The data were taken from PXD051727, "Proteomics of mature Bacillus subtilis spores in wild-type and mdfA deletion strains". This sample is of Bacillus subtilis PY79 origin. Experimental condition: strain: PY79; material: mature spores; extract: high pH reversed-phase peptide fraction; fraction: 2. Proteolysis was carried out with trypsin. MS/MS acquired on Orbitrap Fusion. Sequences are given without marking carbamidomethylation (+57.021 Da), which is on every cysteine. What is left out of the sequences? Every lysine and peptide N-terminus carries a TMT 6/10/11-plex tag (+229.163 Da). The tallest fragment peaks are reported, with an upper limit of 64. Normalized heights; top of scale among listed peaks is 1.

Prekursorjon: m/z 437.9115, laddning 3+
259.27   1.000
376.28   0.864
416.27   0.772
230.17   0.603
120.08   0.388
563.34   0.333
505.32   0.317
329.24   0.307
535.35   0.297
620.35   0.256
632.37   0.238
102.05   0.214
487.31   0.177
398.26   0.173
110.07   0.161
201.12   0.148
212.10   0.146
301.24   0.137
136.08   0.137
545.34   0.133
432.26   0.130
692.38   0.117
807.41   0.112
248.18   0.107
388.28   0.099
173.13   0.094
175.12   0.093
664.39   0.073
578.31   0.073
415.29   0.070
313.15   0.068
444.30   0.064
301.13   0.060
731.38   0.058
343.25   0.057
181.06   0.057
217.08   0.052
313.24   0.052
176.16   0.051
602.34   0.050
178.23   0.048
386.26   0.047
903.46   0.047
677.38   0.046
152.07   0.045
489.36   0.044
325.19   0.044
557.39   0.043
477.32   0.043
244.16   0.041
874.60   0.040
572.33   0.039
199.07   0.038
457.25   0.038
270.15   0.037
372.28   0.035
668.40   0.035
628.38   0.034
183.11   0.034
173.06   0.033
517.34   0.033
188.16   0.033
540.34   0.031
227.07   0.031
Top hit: VSFEDEK
Confidence in the match: 99%
Modifications: only the fixed ones; Chemical formula: C53[13C]8H96N10[15N]2O19; Monoisotopic mass: 1310.7124 Da; Matched intensity: 60%; Bonds covered: 6 of 6; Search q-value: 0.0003; From protein: Large ribosomal subunit protein uL1 (rplA, Q06797); Stretches of unproven order: none
Labelled peaks:
imm. E	102.05
imm. F	120.08
whole tag	230.17
y2-H2O++	244.16
a1	301.24
b1	329.24
y1	376.28
a2	388.28
b2-H2O	398.26
b2	416.27
y2-H2O	487.31
y2	505.32
a3	535.35
b3-H2O	545.34
b3	563.34
y3-H2O	602.34
y3	620.35
a4	664.39
b4	692.38
y4-H2O	731.38
b5	807.41